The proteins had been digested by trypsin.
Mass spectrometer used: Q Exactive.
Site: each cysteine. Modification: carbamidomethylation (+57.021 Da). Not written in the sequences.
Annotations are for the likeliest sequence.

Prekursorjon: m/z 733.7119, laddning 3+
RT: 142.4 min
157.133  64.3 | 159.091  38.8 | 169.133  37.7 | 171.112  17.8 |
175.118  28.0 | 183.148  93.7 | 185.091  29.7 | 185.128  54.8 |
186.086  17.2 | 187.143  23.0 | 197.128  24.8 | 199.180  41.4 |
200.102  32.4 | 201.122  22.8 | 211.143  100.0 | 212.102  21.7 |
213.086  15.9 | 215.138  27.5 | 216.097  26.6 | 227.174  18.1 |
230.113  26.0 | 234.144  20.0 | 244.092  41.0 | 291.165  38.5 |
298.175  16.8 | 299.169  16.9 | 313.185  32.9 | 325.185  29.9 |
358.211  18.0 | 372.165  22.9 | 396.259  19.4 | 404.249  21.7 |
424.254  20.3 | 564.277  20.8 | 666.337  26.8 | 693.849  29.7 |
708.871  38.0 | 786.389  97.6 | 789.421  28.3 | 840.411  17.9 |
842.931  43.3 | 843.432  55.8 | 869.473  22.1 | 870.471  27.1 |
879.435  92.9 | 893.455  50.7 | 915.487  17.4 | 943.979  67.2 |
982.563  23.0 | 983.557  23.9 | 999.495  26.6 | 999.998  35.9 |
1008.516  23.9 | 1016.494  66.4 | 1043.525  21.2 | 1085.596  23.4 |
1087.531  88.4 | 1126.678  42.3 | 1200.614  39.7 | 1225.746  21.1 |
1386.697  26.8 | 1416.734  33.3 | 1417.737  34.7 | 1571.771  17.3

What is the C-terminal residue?
It is lysine (K).

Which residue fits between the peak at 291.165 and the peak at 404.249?
With a residue mass of 113.084, leucine or isoleucine (L/I) matches the gap of 113.084.

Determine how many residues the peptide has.
It contains 20 residues.

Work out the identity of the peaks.
157.133: a2+; 159.091: Imm-W; 171.112: internal LG; 185.128: b2+; 186.086: internal GQ; 187.143: internal TL-CO; 197.128: internal TL-H2O; 200.102: internal AQ; 212.102: internal QT-H2O; 215.138: internal TL; 230.113: internal QT; 234.144: y2+; 291.165: y3+; 299.169: internal LGQ; 313.185: b3+; 372.165: internal GQW; 404.249: y4+; 564.277: y5+; 693.849: y12++; 786.389: y14++; 842.931: y15++; 843.432: y15++ iso1; 879.435: y8+; 893.455: y16++; 943.979: y17++; 999.495: y18-NH3++; 999.998: y18-NH3++ iso1; 1016.494: y9+; 1043.525: y19++; 1087.531: y10+; 1200.614: y11+; 1386.697: y12+; 1571.771: y14+

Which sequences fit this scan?
IAQTTLGQWIAHFPACLGSK (0.90)

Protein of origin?
Mannose-6-phosphate isomerase (MPI, A0A671X7M3), residues 66 to 85.

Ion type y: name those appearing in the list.
y2, y3, y4, y5, y8, y9, y10, y11, y12, y14, y15, y16, y17 and y19.